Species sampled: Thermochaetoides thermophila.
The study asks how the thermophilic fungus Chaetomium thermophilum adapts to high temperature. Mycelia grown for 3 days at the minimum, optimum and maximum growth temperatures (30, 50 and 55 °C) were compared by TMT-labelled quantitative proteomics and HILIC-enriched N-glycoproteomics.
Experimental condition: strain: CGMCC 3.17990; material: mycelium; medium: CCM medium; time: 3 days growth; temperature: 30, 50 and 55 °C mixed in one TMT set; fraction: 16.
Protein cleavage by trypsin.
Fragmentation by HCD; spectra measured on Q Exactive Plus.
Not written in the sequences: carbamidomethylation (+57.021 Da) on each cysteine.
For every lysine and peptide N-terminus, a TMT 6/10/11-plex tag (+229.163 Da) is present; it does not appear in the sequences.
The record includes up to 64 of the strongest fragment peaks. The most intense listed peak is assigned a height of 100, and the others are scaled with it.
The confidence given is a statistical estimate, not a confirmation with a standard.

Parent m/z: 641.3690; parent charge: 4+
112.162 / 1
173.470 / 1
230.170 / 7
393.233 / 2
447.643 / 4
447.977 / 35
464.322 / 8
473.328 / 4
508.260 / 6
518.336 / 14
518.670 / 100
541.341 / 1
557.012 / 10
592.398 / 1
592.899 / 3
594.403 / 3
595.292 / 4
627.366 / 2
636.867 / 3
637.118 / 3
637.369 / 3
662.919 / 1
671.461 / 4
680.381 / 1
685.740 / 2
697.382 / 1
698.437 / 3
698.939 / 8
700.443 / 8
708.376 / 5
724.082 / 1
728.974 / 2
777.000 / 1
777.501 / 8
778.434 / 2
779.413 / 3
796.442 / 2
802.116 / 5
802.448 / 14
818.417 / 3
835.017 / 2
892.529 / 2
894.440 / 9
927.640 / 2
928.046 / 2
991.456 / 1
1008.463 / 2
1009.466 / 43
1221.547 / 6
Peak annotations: {"y2": 473.328, "y4": 927.640, "y4^2": 464.322, "y6^2": 671.461, "y6^3": 447.977, "y7^2": 728.974, "y8^2": 777.501, "y8^3": 518.670, "y9^2": 835.017, "y9^3": 557.012, "y10^2": 892.529, "y11^2": 928.046, "y13^3": 685.740, "y14^3": 724.082, "b1": 393.233, "b2": 508.260, "b3": 595.292, "b4": 708.376, "b5": 779.413, "b6": 894.440, "b7": 1009.466, "b9": 1221.547, "b11^2": 818.417, "b13^3": 697.382, "b7-H2O": 991.456, "a4": 680.381, "parent-H2O^4": 636.867, "parent-NH3^4": 637.118, "internal PDGK": 627.366, "cleaved tag": 230.170, "parent-NH3^4 M+1": 637.369}
ID: YDSLADDPDGKPKPK 0.99
Modified residues: only the fixed ones | Molecular formula: C104[13C]16H192N22[15N]4O34 | Calculated monoisotopic mass: 2561.4512 Da | Share of listed intensity explained: 79% | Protein: Nucleoporin POM152 (POM152, G0SB44) | Protein's organism: Chaetomium thermophilum | Stretches of unproven order: G10-K11, P12-K13, P14-K15